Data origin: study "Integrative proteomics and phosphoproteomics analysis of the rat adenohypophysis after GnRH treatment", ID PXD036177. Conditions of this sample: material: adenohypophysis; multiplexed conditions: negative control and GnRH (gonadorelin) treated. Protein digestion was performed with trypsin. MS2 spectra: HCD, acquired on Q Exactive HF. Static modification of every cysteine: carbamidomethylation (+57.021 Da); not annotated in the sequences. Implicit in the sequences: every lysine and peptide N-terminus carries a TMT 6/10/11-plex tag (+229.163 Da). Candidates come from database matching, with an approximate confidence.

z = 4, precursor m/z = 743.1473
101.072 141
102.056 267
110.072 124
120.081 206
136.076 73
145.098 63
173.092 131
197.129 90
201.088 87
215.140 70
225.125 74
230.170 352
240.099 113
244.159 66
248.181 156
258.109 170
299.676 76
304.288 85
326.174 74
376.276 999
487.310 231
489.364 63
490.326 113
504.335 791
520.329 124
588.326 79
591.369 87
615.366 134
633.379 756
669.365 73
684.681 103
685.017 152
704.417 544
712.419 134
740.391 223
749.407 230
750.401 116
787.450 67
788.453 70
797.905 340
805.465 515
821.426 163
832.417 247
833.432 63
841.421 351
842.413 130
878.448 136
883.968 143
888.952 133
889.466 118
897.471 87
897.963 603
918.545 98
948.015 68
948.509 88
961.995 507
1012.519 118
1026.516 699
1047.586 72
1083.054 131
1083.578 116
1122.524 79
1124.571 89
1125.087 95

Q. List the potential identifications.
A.
  FLGSDEEDKDSLQELTAEQK | near certain

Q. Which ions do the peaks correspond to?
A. 376.28 is y1 +K, 504.34 is y2 +Q, 633.38 is y3 +E, 704.42 is y4 +A, 805.47 is y5 +T, 918.55 is y6 +L, 1047.59 is y7 +E, 588.33 is y8++ +Q, 490.33 is b2 +FL, 749.41 is b5 +GSD, 878.45 is b6 +E, 1122.52 is b8 +ED, 740.39 is b9++ +K, 797.91 is b10++ +D, 841.42 is b11++ +S, 897.96 is b12++ +L, 962.00 is b13++ +Q, 1026.52 is b14++ +E, 1083.05 is b15++ +L, 487.31 is y2-NH3, 244.16 is y2-NH3++, 615.37 is y3-H2O, 787.45 is y5-H2O, 832.42 is b11-H2O++, 888.95 is b12-H2O++, 1124.57 is b16-H2O++, 145.10 is int. TA-CO, 173.09 is int. TA, 197.13 is int. LT-H2O, 201.09 is int. AE, 215.14 is int. LT, 240.10 is int. QE-H2O, 258.11 is int. QE, 101.07 is immonium Q, 102.06 is immonium E, 120.08 is immonium F, 230.17 is tag ion

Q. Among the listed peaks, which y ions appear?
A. y1, y2, y3, y4, y5, y6, y7 and y8.